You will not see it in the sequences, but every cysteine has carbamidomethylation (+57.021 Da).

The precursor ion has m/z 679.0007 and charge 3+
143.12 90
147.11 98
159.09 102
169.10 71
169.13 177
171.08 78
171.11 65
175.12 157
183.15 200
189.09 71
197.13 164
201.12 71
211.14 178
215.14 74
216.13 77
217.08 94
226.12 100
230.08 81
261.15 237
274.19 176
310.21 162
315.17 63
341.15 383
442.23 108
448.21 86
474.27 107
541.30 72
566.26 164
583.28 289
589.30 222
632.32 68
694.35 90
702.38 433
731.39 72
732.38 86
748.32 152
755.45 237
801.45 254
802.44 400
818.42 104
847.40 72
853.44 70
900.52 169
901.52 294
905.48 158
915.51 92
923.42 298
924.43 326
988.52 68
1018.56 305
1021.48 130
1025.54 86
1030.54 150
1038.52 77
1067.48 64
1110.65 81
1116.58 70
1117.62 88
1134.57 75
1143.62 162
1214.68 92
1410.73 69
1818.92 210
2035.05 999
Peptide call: TDGGGRPITLGYVNWDEGK
Est. probability: 0.90
Next best: none
Modified residues: none | Formula: C89H135N25O30 | Matched intensity: 11% | Bonds covered: 7 of 18 | Organism: Streptomyces rimosus
Assigned peaks: 147.11 is y1, 159.09 is imm. W, 189.09 is a2, 217.08 is b2, 315.17 is y3-H2O, 448.21 is y4, 748.32 is y6, 847.40 is y7, 1025.54 is b11, 1067.48 is y9, 1818.92 is y17

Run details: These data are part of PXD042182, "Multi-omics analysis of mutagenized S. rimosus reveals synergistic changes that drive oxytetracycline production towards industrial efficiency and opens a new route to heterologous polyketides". The sample was prepared from Streptomyces rimosus subsp. rimosus. Conditions of this sample: material: cells. Cleaved with trypsin. Run on Q Exactive HF. Charge deconvolution was applied to those fragments whose charge was readable.